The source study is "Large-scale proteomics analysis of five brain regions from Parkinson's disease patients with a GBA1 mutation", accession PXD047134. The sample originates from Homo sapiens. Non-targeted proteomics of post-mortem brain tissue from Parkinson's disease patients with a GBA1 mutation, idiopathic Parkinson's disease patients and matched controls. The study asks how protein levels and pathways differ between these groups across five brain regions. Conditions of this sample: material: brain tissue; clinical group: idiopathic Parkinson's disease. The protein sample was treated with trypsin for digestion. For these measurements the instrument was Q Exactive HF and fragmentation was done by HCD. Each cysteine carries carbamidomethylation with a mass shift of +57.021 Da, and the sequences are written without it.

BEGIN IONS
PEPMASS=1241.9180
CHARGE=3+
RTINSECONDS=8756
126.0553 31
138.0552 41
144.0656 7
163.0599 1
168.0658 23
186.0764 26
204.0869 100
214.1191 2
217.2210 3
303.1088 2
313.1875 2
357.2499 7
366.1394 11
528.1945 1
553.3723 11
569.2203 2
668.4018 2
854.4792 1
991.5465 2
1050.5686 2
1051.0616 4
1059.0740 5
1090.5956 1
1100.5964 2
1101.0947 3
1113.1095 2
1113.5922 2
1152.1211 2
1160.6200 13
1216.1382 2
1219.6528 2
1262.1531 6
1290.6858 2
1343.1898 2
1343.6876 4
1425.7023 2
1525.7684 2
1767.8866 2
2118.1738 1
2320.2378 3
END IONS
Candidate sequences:
  VNVVNSTLAEVHWDPVPLK, glycosylated (about 1607 Da of glycan, composition uncertain) (0.90)
Measured neutral mass: 3722.732 Da
Peak annotations: 357.2499 -> y_3, 553.3723 -> y_5, 668.4018 -> y_6, 854.4792 -> y_7, 991.5465 -> y_8, 1219.6528 -> y_10, 1290.6858 -> y_11, 214.1191 -> b_2, 313.1875 -> b_3, 138.0552 -> ox HexNAc fragment, 144.0656 -> ox HexNAc fragment, 168.0658 -> ox HexNAc-2H2O, 186.0764 -> ox HexNAc-H2O, 204.0869 -> ox HexNAc, 366.1394 -> ox HexHexNAc, 528.1945 -> ox Hex2HexNAc, 1059.0740 -> Y0^2, 1160.6200 -> Y1^2, 1262.1531 -> Y2^2, 1343.1898 -> Y3^2, 2320.2378 -> Y1, 1343.6876 -> Y3^2 13C